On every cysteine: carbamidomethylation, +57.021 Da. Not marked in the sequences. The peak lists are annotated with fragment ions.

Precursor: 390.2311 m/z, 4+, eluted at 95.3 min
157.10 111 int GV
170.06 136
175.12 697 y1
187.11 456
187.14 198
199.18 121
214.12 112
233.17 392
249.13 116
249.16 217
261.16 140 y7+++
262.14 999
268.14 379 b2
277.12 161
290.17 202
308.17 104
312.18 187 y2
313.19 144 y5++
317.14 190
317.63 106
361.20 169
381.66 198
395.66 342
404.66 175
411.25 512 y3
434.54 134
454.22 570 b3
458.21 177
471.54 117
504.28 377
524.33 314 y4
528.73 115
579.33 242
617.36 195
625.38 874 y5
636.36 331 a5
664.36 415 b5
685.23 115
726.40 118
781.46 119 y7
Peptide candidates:
* [Glu->pyro-Glu]-ERWPLLGVTIVHR (prob. 65%)

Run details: organism=Cupriavidus metallidurans CH34. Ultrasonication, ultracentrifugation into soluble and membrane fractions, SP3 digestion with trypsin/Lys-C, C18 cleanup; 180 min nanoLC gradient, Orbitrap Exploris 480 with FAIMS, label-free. Recorded for this sample: medium: Tris-buffered mineral salt medium with sodium gluconate. Protease used: trypsin. Mass spectrometer: Orbitrap Exploris 480. Fragmentation method: HCD.